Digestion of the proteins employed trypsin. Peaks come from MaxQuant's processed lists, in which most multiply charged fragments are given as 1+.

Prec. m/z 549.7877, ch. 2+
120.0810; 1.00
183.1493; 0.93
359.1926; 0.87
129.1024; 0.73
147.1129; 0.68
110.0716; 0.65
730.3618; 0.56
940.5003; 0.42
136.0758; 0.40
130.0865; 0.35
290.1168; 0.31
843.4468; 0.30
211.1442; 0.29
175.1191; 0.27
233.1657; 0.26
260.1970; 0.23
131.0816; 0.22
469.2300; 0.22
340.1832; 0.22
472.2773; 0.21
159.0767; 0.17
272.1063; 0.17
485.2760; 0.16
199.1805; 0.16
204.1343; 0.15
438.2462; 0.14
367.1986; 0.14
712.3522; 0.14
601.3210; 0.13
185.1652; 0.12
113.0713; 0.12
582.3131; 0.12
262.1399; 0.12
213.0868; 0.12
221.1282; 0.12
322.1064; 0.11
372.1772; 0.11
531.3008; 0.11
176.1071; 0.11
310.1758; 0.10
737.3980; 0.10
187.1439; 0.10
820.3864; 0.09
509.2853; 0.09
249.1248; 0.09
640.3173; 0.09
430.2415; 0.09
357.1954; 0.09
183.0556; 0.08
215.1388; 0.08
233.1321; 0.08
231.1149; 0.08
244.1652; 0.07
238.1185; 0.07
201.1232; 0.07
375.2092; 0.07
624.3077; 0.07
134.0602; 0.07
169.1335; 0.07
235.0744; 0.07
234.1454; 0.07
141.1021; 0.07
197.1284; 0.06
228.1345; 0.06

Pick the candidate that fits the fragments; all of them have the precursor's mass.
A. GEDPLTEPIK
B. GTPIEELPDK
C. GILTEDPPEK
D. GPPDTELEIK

B, that is, GTPIEELPDK. Matched b and y ion counts: 2 for A, 9 for B, 1 for C and 2 for D.

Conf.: 99%
Fragment ions:
y(1) 147.1129
y(2) 262.1399
y(3) 359.1926
y(4) 472.2773
y(5) 601.3210
y(6) 730.3618
y(7) 843.4468
y(8) 940.5003
b(2) 159.0767
y(1)-H2O 129.1024
y(1)-NH3 130.0865
y(6)-H2O 712.3522
b(3)-H2O 238.1185
a(2) 131.0816
a(3) 228.1345
internal-IEE 372.1772
internal-PIEE 469.2300
internal-PIEEL 582.3131